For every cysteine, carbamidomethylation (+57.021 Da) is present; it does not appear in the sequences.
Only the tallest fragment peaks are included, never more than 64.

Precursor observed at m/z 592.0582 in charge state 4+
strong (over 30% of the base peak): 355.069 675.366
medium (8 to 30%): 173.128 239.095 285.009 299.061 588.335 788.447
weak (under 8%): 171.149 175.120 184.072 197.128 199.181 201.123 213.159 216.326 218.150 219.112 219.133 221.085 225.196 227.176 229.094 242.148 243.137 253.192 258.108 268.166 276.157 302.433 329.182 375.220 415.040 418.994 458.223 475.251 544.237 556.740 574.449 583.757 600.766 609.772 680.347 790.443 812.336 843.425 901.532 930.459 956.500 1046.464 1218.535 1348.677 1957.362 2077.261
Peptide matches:
1. NNNEKDM[Oxidation]ALTAFVLISLQEAK: 0.90
PTMs: oxidation on M7; Elemental formula: C102H169N27O35S; Calculated monoisotopic mass: 2364.1995 Da; Precursor mass error: +1.8 ppm; Intensity explained: 27%; Cleavages seen: 9 of 20; Protein's organism: Homo sapiens; Order taken from the database: N3-L9, T10-A11, F12-V13, Q18-E19, A20-K21
Explained peaks: y2-NH3 at 201.12 | y2 at 218.15 | b2 at 229.09 | y3-H2O at 329.18 | y4-NH3 at 458.22 | y4 at 475.25 | y5 at 588.34 | b11-H2O++ at 600.77 | b11++ at 609.77 | y6 at 675.37 | y7 at 788.45 | y8 at 901.53 | b9 at 1046.46 | b11 at 1218.54

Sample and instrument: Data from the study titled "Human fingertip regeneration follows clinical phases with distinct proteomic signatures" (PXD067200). organism=Homo sapiens. Wound fluid proteins separated by gel; gel regions excised, reduced, alkylated, in-gel trypsin digested; retention time peptide standards spiked; nano-LC with trap column, 90 min gradient; Q Exactive HF data-dependent acquisition, label-free. Sample conditions: material: wound fluid; clinical group: fingertip amputation wound; treatment: silicone finger cap. enzyme=trypsin. The peptides were measured on Q Exactive HF.